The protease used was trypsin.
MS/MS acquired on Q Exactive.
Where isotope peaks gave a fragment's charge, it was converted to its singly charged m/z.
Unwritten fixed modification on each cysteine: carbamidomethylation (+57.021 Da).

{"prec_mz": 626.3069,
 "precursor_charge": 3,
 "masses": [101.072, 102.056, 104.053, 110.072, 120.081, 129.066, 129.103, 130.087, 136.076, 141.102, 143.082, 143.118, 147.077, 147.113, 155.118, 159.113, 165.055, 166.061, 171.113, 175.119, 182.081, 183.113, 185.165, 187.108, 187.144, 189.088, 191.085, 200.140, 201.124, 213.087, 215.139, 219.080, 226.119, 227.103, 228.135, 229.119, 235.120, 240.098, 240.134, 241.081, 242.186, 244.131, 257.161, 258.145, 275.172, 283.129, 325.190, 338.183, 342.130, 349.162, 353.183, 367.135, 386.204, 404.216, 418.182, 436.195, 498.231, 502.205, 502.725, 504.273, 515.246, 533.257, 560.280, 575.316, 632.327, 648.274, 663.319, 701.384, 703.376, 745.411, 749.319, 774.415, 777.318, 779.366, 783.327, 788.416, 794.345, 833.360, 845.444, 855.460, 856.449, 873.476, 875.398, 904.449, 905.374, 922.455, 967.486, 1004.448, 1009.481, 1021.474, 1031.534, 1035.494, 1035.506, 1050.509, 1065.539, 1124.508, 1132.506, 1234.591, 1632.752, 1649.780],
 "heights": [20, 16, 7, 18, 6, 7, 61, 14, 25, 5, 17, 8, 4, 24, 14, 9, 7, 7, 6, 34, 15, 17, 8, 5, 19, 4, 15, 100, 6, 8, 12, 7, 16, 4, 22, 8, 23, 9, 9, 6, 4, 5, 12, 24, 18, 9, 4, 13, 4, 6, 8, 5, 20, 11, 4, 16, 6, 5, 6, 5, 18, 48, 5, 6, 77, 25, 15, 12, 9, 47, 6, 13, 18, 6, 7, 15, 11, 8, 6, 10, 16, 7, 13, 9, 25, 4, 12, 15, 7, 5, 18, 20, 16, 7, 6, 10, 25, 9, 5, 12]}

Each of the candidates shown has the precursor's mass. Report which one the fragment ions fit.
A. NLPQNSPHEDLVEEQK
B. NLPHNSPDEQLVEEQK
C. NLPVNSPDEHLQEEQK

Answer: B, NLPHNSPDEQLVEEQK.

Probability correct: 99%
Interpreted peaks: imm. Q (101.072); imm. E (102.056); imm. H (110.072); y1-H2O+ (129.103); y1-NH3+ (130.087); y1+ (147.113); a2+ (200.140); int VE-CO (201.124); int PD (213.087); b2+ (228.135); int VE (229.119); int PH (235.120); y2-H2O+ (257.161); y2-NH3+ (258.145); y2+ (275.172); b3+ (325.190); int PDE (342.130); int PHN (349.162); y3-H2O+ (386.204); y3+ (404.216); int PHNS (436.195); b9++ (502.725); y4-H2O+ (515.246); y4+ (533.257); y5+ (632.327); int PHNSPD (648.274); b6+ (663.319); y6+ (745.411); y7-H2O+ (855.460); y7-NH3+ (856.449); y7+ (873.476); b8+ (875.398); b9+ (1004.448); b10+ (1132.506); y14-NH3+ (1632.752); y14+ (1649.780)